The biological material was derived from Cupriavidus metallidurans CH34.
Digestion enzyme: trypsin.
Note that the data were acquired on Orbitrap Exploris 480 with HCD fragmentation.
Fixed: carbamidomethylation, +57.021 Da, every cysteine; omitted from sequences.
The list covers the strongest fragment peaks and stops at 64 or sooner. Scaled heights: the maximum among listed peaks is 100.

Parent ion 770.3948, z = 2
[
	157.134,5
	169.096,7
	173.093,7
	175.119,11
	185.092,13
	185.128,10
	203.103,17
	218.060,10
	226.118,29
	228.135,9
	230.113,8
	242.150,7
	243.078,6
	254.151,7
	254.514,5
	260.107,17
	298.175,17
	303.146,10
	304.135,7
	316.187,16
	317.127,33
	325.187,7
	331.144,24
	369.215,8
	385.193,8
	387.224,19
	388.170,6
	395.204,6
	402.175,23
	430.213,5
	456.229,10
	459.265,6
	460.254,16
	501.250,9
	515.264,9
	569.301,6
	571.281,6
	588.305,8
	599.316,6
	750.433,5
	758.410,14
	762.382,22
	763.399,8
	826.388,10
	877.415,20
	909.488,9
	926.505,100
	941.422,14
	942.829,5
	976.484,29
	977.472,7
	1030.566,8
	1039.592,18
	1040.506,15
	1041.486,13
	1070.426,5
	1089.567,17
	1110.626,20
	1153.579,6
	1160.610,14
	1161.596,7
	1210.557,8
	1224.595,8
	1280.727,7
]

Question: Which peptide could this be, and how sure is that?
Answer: TTIAIVDYGM[Oxidation]GNLR (confidence 99%)

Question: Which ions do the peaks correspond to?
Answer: 976.484 is y9-CH4SO | 877.415 is y8-CH4SO | 387.224 is b4 | 203.103 is b2 | 1089.567 is y10-CH4SO | 298.175 is b3-H2O | 316.187 is b3 | 1160.610 is y11-CH4SO | 941.422 is y8 | 185.092 is b2-H2O | 175.119 is y1 | 826.388 is y7 | 369.215 is b4-H2O | 1224.595 is y11 | 459.265 is y4
Looks chimeric with: VCGIALPAGLQNAQK, 2+, precursor 770.42. Ions: 260.107 is b2 | 317.127 is b3 | 430.213 is b4 | 460.254 is y4 | 501.250 is b5 | 926.505 is y9 | 1039.592 is y10 | 1110.626 is y11 | 1280.727 is y13